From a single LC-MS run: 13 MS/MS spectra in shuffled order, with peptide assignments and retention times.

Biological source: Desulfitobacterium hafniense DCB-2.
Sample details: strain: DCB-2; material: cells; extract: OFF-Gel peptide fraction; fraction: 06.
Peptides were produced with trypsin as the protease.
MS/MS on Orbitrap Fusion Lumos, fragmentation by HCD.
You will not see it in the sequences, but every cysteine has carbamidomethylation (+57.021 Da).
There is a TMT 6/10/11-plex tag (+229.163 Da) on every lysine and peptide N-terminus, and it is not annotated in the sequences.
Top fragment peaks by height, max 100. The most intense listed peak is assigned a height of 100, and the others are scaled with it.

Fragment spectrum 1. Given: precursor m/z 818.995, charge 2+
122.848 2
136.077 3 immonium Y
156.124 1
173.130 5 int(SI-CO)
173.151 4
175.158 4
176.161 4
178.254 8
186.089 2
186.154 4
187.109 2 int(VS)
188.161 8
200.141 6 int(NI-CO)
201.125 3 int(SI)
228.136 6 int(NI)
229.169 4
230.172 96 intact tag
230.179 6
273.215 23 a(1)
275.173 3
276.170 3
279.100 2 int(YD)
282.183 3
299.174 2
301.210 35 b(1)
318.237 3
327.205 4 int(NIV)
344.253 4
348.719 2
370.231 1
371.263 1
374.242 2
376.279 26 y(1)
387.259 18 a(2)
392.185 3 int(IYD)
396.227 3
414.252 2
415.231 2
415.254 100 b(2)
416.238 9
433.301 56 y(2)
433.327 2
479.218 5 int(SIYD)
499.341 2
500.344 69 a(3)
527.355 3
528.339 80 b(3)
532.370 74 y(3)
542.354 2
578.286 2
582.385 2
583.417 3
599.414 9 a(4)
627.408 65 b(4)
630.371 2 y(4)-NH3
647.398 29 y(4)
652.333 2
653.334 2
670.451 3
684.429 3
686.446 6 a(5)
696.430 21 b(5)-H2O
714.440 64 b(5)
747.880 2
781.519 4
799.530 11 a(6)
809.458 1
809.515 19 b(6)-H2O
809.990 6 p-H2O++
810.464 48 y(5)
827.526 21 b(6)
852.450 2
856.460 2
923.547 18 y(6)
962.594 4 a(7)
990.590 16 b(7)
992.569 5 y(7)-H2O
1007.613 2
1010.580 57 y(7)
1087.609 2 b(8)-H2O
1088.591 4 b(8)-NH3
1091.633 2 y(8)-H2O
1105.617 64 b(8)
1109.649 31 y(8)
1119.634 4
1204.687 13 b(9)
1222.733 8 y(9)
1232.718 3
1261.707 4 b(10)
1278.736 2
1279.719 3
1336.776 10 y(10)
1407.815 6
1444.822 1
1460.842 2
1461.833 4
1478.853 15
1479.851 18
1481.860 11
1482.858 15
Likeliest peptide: ANIVSIYDVGK [0.99]
RT (min): 95.2

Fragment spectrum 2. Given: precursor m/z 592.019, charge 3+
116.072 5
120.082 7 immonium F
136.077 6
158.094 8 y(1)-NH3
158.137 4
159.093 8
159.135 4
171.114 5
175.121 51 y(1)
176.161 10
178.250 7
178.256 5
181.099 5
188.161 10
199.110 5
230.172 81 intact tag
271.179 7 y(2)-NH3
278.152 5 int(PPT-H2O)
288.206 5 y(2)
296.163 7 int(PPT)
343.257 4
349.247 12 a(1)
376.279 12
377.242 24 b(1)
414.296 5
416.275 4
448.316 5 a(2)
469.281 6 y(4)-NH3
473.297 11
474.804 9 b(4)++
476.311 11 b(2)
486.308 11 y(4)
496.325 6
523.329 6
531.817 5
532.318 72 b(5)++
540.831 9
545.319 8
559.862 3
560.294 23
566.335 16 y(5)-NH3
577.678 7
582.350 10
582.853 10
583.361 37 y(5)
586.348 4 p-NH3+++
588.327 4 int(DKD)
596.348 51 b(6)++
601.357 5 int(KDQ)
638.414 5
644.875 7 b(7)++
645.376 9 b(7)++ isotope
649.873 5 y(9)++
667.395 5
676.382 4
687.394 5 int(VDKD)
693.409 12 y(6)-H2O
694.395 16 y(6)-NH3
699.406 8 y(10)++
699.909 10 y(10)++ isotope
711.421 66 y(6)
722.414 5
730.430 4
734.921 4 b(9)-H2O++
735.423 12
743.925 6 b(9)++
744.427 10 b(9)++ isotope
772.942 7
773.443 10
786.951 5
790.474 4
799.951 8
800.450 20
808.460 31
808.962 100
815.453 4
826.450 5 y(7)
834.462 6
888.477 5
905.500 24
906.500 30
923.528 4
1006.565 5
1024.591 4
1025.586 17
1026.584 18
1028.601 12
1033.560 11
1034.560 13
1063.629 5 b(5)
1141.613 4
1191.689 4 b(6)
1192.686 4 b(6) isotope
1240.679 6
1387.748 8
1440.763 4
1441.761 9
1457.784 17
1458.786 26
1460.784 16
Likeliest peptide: FVDKDQPPTIR [0.99]
RT (min): 74.1

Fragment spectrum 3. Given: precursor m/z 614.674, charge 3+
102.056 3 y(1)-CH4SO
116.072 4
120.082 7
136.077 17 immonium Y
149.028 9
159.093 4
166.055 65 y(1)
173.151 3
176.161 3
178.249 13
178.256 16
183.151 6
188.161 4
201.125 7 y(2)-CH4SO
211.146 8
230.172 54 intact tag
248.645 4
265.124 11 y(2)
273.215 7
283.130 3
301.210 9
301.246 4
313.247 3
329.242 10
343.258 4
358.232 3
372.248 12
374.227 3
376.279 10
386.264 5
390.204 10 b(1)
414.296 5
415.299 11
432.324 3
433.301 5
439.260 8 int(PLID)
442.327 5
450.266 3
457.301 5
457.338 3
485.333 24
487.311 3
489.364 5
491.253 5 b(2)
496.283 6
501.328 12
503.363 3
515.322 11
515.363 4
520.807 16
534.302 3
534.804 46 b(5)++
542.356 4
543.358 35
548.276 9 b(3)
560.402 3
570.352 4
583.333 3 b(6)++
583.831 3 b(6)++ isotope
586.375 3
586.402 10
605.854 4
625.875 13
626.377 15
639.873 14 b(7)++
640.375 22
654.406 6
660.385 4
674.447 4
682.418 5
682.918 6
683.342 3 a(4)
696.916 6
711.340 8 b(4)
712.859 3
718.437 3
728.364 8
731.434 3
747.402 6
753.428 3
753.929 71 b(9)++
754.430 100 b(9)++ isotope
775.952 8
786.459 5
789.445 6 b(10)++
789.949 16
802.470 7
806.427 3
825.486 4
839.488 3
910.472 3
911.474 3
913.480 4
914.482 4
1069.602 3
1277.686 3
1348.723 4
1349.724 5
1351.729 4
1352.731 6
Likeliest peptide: CTGYKPLIDAVM(ox) [0.99]
RT (min): 91.5

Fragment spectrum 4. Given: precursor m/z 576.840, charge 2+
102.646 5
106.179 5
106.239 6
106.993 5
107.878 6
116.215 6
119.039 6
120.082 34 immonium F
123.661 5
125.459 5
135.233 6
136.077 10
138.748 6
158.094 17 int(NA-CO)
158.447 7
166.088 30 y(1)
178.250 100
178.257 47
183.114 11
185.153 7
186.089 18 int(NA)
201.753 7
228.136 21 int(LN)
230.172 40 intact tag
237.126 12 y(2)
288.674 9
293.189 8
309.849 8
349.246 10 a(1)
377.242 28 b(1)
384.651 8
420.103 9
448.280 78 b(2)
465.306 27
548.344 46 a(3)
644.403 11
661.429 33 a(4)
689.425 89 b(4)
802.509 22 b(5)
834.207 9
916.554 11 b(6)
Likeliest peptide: FAQILNAF [0.99]
RT (min): 125.1

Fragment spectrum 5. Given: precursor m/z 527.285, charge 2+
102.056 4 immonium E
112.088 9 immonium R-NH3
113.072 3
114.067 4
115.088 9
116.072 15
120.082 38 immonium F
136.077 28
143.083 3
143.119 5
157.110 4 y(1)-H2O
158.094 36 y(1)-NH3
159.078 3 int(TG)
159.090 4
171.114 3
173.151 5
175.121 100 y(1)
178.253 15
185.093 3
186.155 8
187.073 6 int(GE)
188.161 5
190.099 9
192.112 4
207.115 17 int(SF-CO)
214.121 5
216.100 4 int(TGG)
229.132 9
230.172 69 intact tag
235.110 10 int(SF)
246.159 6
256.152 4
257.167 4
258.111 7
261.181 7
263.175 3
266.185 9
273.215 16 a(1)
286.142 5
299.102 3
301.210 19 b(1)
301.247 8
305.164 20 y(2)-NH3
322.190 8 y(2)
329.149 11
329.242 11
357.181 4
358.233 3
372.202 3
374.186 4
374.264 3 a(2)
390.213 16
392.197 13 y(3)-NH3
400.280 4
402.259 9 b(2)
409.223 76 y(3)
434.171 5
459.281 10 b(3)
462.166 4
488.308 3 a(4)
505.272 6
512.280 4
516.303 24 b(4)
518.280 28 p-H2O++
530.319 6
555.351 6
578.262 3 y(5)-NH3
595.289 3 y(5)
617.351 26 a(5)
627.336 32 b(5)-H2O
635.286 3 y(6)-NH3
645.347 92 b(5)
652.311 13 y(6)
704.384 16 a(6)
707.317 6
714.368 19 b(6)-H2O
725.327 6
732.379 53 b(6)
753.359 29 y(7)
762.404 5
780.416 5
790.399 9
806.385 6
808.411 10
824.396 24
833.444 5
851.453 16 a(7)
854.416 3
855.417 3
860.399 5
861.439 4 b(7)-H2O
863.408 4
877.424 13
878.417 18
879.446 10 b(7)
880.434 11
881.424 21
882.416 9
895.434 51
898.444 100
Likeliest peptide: ATGGESFR [0.99]
RT (min): 50.8

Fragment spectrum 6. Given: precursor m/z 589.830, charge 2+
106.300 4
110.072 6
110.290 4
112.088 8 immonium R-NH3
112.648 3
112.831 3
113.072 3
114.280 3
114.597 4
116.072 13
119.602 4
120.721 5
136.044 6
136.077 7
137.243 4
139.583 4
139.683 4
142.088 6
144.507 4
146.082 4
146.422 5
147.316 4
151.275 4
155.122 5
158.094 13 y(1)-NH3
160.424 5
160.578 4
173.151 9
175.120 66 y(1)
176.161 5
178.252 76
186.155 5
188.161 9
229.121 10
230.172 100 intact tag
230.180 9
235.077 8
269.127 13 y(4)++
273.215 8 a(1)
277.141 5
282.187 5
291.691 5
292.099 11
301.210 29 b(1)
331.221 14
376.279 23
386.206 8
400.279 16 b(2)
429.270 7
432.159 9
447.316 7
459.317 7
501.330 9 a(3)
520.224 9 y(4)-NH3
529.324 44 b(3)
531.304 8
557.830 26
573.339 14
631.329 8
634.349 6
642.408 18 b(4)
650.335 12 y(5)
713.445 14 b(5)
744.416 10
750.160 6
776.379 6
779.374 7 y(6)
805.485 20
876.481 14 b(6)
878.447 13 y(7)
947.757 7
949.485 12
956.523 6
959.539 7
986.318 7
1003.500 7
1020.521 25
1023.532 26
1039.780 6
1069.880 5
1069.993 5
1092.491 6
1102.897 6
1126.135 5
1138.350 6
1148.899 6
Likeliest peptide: AVEIAM(diox)QR [0.90]
RT (min): 62.9

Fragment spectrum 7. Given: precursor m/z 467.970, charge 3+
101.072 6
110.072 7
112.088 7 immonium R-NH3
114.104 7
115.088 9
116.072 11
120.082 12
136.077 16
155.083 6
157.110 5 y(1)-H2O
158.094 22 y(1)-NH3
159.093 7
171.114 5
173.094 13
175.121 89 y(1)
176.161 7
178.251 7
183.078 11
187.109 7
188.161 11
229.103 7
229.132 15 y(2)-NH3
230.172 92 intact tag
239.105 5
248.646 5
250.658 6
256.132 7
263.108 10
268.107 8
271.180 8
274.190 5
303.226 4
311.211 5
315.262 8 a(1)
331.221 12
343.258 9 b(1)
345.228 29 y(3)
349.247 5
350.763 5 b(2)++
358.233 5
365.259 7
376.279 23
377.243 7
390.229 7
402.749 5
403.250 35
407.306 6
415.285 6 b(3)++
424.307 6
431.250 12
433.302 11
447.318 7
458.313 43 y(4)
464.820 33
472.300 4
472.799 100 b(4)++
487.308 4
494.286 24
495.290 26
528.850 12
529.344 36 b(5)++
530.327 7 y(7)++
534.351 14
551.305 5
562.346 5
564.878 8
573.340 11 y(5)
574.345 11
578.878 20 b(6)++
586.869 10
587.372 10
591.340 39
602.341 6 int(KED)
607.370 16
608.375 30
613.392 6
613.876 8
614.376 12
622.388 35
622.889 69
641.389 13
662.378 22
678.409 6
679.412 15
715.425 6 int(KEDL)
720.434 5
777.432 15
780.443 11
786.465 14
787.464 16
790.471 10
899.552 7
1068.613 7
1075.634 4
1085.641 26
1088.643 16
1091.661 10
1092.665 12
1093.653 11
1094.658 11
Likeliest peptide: LKEDLVAR [0.99]
RT (min): 71.6

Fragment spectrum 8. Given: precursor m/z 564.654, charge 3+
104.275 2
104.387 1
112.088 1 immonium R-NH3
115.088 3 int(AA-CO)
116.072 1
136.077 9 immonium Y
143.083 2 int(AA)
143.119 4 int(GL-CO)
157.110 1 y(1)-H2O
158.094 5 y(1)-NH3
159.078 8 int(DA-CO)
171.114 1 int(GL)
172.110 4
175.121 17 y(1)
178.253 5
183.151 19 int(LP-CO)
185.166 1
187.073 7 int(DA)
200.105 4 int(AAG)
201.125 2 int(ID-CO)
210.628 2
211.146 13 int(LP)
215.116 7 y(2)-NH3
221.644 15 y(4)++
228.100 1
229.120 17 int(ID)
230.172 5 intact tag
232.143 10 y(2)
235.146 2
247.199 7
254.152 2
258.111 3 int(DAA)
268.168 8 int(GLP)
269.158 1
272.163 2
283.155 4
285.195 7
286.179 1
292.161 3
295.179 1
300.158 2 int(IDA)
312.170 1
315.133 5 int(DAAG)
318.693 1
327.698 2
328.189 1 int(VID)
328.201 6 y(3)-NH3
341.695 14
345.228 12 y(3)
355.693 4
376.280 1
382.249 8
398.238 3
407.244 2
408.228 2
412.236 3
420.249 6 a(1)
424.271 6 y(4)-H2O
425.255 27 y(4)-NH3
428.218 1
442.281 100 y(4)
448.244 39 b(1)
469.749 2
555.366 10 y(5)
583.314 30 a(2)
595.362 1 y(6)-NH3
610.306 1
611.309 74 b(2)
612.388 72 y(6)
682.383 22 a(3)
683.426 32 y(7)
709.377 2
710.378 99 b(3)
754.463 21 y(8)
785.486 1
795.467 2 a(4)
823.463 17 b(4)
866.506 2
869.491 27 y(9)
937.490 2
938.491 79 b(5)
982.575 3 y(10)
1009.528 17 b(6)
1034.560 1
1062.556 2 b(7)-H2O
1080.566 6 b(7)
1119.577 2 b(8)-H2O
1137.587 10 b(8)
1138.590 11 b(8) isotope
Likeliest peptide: W(diox)YVIDAAGLPLGR [0.90]
RT (min): 110.3

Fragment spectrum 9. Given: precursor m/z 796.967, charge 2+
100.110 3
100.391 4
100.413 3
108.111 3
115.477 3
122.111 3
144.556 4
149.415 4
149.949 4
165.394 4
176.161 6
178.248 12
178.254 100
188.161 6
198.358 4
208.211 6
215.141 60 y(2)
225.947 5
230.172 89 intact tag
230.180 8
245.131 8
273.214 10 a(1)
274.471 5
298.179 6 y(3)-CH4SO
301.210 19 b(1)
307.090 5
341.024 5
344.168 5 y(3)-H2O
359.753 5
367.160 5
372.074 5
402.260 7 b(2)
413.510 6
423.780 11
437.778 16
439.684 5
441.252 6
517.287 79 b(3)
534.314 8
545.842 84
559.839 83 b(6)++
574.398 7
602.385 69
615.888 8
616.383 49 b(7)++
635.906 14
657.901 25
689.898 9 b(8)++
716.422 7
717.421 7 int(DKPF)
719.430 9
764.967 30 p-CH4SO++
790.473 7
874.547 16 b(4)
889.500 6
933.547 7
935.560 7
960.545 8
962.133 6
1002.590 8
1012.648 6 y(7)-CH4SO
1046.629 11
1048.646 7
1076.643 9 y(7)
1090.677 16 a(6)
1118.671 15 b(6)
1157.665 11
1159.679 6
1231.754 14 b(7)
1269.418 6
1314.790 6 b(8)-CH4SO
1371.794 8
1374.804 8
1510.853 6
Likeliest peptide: ATDKPFLM(ox)PV [0.99]
RT (min): 90.5

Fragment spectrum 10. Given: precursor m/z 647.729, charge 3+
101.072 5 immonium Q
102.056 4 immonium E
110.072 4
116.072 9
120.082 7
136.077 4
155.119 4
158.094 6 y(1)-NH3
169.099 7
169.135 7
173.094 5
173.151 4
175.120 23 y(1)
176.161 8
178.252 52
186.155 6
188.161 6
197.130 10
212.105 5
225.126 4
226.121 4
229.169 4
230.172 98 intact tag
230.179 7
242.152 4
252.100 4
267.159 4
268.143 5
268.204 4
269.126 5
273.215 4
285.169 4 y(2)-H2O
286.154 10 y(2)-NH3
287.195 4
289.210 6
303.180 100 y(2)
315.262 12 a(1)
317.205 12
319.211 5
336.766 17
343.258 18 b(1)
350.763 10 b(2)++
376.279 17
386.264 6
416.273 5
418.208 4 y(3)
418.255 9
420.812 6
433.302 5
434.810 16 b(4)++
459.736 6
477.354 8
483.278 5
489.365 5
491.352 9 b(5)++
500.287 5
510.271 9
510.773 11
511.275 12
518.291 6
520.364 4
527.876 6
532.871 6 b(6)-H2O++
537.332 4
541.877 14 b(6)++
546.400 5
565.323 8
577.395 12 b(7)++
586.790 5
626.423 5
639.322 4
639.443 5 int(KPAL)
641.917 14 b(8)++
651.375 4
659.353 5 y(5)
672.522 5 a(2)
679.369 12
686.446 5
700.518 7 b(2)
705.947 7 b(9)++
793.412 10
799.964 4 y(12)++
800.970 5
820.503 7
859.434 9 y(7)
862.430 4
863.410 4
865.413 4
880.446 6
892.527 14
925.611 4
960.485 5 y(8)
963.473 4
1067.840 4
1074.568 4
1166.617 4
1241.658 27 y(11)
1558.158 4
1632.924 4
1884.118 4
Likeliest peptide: LKPALTAEQLDQR [0.99]
RT (min): 78.8

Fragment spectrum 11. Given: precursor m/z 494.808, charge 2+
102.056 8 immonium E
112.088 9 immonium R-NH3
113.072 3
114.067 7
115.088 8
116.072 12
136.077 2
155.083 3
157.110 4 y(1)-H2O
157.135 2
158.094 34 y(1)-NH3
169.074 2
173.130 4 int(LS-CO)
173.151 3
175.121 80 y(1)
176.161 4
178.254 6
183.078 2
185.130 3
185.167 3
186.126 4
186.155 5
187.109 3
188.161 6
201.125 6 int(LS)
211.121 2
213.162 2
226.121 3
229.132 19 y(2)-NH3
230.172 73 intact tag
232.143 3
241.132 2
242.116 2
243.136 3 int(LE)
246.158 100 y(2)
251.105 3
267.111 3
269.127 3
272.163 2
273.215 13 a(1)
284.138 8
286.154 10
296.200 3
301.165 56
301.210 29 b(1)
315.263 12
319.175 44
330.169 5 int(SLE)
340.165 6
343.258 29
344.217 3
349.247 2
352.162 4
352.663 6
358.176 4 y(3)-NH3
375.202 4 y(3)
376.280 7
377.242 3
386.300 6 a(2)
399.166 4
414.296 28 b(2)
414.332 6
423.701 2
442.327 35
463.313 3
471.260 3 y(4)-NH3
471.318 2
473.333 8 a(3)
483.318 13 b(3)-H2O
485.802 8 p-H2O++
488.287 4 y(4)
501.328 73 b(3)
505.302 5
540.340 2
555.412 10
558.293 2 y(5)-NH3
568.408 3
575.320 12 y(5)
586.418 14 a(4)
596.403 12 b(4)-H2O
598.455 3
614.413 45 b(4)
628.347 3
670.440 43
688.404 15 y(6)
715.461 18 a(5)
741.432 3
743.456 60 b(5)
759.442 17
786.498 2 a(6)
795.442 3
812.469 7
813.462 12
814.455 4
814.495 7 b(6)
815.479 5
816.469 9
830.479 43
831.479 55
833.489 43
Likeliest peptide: ALSLEAR [0.99]
RT (min): 69.0

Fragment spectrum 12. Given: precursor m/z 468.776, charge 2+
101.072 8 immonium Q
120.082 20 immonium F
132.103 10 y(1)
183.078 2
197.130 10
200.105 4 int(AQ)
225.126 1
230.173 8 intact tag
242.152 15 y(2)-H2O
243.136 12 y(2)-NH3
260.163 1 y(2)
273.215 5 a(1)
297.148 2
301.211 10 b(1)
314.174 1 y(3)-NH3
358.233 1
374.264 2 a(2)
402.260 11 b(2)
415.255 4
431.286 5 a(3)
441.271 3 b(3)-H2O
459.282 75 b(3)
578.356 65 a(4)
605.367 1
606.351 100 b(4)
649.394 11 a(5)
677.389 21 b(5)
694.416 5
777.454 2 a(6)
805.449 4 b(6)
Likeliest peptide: ATGFAQL [0.99]
RT (min): 89.9

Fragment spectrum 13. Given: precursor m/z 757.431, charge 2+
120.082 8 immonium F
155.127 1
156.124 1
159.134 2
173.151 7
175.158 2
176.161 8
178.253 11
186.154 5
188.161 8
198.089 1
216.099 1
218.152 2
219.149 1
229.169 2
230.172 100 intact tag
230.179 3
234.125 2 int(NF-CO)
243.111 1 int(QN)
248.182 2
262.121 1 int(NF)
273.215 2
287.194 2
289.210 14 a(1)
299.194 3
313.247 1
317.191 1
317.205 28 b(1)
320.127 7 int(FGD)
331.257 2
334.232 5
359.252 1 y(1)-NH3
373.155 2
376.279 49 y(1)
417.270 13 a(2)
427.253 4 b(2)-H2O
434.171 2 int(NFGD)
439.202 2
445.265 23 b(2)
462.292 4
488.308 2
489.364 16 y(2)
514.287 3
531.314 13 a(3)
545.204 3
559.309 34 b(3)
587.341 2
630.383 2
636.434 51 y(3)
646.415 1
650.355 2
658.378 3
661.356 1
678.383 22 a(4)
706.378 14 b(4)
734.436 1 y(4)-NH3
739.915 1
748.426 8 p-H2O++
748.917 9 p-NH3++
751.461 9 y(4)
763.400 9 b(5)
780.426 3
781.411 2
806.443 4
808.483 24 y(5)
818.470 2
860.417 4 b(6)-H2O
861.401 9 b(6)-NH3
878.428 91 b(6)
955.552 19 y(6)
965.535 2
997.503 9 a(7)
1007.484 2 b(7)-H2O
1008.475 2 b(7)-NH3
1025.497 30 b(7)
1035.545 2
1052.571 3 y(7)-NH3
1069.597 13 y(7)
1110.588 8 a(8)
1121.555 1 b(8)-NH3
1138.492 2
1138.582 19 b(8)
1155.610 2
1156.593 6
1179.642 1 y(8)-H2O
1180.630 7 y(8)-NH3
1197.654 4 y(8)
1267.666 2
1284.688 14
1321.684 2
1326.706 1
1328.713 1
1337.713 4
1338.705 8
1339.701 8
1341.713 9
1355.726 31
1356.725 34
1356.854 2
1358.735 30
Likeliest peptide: SQNFGDFLK [0.99]
RT (min): 93.0